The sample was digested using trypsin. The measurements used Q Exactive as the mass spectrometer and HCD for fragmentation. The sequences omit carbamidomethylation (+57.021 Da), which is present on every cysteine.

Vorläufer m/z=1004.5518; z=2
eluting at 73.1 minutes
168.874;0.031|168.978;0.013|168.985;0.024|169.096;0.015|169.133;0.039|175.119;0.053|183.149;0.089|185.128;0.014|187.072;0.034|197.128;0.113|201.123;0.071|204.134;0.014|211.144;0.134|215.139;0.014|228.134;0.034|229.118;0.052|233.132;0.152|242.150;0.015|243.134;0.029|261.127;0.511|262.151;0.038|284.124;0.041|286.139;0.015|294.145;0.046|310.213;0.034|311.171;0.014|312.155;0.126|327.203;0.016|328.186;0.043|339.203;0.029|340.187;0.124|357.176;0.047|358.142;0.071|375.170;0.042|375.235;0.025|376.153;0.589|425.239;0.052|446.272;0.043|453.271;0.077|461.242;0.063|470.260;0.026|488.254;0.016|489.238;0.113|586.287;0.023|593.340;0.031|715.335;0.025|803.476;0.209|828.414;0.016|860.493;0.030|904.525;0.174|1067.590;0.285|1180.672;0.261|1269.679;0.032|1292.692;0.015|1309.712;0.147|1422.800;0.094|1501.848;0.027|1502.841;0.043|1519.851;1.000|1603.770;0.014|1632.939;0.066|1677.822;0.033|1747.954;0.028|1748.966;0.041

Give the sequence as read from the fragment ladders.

The 2+ precursor ion, m/z 1004.5518, has neutral mass 2007.089 Da.

y series, read from the C-terminus, starting from water plus a proton (19.018):
y1 175.119: +156.101 = R
y2 262.151: +87.032 = S
y3 375.235: +113.084 = L/I
y4 446.272: +71.037 = A
y5 593.340: +147.068 = F
y7 803.476: +210.136 = perhaps L/I + P (order unknown)
y8 904.525: +101.049 = T
y9 1067.590: +163.065 = Y
y10 1180.672: +113.082 = L/I
y11 1309.712: +129.040 = E
y12 1422.800: +113.088 = L/I
y13 1519.851: +97.051 = P
y14 1632.939: +113.088 = L/I
y15 1747.954: +115.015 = tentatively D
End of the y ladder to MH+: 260.14 = perhaps F + L/I (order unknown)

For the b series, read from the N-terminus and start from a proton (1.007):
b2 261.127: +260.120 = perhaps L/I + M(+15.99), or P + Y (order unknown)
b3 376.153: +115.026 = tentatively D
b4 489.238: +113.085 = L/I
b5 586.287: +97.049 = P
b7 828.414: +242.127 = perhaps E + L/I, or K + N (order unknown)

Combined: {260.120}{115.026}LPLELYT{210.136}FALSR. These steps give only the mass of each gap. Read L as L or I.

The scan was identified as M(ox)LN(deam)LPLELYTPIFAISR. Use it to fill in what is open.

260.120 Da is M(ox)L, whose residues add up to 260.119.
115.026 Da is N(deam), whose residues add up to 115.027.
210.136 Da is PI, whose residues add up to 210.137.
Its calculated mass is 2007.075 Da, and the precursor gives 2007.089.

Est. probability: 99%
Fragment matches: 175.119 [y1]; 183.149 [internal-LP-CO]; 185.128 [internal-AI]; 197.128 [b2-CH4SO]; 201.123 [internal-IS]; 211.144 [internal-LP]; 215.139 [internal-LE-CO]; 229.118 [internal-LN(deam)]; 233.132 [a2]; 243.134 [internal-LE]; 261.127 [b2]; 262.151 [y2]; 312.155 [b3-CH4SO]; 340.187 [internal-PLE]; 358.142 [b3-H2O]; 375.235 [y3]; 376.153 [b3]; 425.239 [b4-CH4SO]; 446.272 [y4]; 453.271 [internal-LPLE]; 461.242 [a4]; 489.238 [b4]; 586.287 [b5]; 593.340 [y5]; 803.476 [y7]; 828.414 [b7]; 904.525 [y8]; 1067.590 [y9]; 1180.672 [y10]; 1292.692 [y11-NH3]; 1309.712 [y11]; 1422.800 [y12]; 1501.848 [y13-H2O]; 1502.841 [y13-H2O isotope]; 1519.851 [y13]; 1632.939 [y14]; 1747.954 [y15]; 1748.966 [y15 isotope]